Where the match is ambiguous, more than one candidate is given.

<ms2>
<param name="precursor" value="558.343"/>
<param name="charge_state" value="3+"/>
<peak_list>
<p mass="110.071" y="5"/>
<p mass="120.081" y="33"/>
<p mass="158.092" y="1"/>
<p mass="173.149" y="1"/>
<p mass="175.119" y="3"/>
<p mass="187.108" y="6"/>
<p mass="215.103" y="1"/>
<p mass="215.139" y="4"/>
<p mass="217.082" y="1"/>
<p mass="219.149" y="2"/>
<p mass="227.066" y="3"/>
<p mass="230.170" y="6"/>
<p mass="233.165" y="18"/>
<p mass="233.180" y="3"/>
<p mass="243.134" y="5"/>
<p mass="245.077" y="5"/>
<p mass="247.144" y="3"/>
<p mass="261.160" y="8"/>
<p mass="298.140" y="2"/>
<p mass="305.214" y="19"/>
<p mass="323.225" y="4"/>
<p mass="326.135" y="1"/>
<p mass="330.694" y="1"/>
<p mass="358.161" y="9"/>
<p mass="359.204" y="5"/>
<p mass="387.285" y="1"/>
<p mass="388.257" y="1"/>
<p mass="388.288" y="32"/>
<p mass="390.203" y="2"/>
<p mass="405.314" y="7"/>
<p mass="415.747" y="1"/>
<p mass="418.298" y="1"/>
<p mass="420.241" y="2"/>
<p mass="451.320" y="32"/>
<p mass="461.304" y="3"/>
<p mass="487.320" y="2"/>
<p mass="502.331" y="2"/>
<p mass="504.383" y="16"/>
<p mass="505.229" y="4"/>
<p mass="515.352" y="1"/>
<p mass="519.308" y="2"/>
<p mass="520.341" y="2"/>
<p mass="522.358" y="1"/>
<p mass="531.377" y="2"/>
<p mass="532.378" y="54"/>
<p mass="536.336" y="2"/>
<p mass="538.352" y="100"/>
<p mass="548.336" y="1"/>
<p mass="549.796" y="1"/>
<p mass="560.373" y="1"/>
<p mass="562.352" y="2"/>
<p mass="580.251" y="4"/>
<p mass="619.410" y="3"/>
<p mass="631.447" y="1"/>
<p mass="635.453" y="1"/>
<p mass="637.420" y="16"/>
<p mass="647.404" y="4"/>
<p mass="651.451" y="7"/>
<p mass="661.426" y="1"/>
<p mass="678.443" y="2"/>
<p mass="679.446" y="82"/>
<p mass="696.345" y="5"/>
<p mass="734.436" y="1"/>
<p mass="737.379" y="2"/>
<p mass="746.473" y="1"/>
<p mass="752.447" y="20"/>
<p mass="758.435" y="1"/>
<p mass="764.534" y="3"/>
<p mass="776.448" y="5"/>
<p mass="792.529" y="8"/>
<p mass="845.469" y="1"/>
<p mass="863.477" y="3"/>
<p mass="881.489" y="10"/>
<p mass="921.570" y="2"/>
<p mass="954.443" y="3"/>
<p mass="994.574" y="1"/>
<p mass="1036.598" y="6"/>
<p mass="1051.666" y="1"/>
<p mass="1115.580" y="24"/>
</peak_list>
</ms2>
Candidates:
#1 K(tmtpro)VFIEDVSK(tmtpro) - 0.90
#2 (tmtpro)-KVFIEDVSK(tmtpro) - 0.05
The doubt is over which residue is modified.
PTMs: a TMTpro tag on K1 and a TMTpro tag on K9
Calculated monoisotopic mass: 1672.0057 Da
Explained intensity: 77%
Bond coverage: 7 of 8
Source protein: Argininosuccinate synthase (Ass1, P16460)
Residues: 58-66
Species: Mus musculus
Neutral mass: 1672.007 Da
Residues whose order the peaks leave open: K1-V2
Labelled peaks for the leading candidate: y2 at 538.352; b3 at 679.446; b2 at 532.378; immonium F at 120.081; y1 at 451.320; y4 at 752.447; cleaved tag at 305.214; int(FI-CO) at 233.165; a2 at 504.383; y3 at 637.420; y5 at 881.489; int(IED) at 358.161; b4 at 792.529; int(FI) at 261.160; a1 at 405.314; a3 at 651.451; int(VS) at 187.108; b6 at 1036.598; int(ED) at 245.077; int(IE) at 243.134; int(FIED) at 505.229; int(IE-CO) at 215.139; y5-H2O at 863.477; int(ED-H2O) at 227.066; a4 at 764.534; int(VF) at 247.144; y3-H2O at 619.410; y2-H2O at 520.341; int(FIE) at 390.203; b5 at 921.570; int(VF-CO) at 219.149; y6 at 994.574; y4-H2O at 734.436; int(DV) at 215.103; int(ED-CO) at 217.082; b2-NH3 at 515.352; b4-NH3++ at 388.257

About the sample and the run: Species of origin: Mus musculus. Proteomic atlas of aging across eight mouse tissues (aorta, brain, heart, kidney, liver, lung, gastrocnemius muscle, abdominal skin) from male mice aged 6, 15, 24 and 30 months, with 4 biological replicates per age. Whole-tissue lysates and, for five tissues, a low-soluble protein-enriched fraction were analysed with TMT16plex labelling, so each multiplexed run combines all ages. Cleaved with trypsin. The instrument in this experiment was Orbitrap Fusion Lumos.